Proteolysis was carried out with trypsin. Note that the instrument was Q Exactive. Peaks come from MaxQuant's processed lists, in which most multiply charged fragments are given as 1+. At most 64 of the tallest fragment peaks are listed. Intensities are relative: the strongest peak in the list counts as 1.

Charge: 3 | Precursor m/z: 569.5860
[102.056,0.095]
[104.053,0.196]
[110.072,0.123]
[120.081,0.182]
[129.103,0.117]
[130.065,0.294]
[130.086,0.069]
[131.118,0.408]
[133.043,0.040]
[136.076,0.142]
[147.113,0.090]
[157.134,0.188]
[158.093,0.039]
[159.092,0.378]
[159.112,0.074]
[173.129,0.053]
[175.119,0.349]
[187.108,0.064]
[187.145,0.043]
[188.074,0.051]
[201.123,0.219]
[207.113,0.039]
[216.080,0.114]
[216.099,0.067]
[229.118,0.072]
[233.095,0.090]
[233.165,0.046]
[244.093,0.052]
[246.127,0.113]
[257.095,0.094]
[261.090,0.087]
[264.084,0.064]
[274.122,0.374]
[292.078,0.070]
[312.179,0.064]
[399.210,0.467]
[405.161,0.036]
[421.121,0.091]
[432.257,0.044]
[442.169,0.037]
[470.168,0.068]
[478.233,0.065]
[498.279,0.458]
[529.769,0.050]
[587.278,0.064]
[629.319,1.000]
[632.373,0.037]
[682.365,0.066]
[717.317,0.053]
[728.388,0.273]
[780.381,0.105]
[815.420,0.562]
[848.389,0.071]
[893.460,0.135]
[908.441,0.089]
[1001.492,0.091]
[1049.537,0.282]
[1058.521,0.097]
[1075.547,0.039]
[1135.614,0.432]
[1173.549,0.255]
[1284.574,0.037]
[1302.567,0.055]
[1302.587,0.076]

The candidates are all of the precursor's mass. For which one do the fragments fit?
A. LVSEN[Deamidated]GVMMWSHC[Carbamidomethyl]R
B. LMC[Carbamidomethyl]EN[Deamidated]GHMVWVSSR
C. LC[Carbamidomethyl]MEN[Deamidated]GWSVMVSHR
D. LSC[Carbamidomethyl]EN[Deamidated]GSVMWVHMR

Candidate C, LC[Carbamidomethyl]MEN[Deamidated]GWSVMVSHR.

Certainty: 99%
Fragment matches: y5 629.32, y7 815.42, y3 399.21, y4 498.28, imm. W 159.09, b2 274.12, y1 175.12, y6 728.39, y10 1173.55, imm. M 104.05, imm. H 110.07, a2 246.13, y9 1058.52, imm. E 102.06, internal C[Carbamidomethyl]ME 421.12, y8 1001.49, internal ME-CO 233.10, internal ME 261.09, y11 1302.59, internal SV-CO 159.11, internal C[Carbamidomethyl]M 292.08, y10 2+ 587.28, y2 312.18, internal SV 187.11, internal C[Carbamidomethyl]M-CO 264.08, y12 2+ 717.32, y9 2+ 529.77, imm. C(cam) 133.04, y1-NH3 158.09, y11-H2O 1284.57, b3 405.16